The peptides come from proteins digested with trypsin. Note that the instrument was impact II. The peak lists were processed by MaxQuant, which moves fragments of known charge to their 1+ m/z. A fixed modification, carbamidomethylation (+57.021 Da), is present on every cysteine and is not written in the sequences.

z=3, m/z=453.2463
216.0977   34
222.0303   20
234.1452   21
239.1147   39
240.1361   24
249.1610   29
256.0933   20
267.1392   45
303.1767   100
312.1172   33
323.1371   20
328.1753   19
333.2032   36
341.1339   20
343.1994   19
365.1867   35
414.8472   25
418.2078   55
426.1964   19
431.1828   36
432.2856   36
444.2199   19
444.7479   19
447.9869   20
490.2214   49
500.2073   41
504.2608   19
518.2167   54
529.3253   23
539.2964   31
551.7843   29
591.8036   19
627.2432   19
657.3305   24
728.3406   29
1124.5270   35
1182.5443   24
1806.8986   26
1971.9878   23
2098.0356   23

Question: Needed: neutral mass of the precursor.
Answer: Neutral mass: 1356.717 Da; formula: (m/z − 1.00728) × 3.

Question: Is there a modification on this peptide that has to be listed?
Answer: Nope.

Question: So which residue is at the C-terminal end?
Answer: Lysine, written K.

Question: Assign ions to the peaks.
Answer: 234.1452 = y2+ +SK, 432.2856 = y4+ +VV, 529.3253 = y5+ +P, 431.1828 = b3+ +RNC, 216.0977 = b3++, 518.2167 = b4+ +S, 728.3406 = b6+ +PL, 500.2073 = b4-H2O+, 504.2608 = b9-H2O++, 490.2214 = a4+

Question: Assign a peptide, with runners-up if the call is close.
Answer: RNCSPLTPVVSK, near certain

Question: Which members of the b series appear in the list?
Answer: b3, b4 and b6.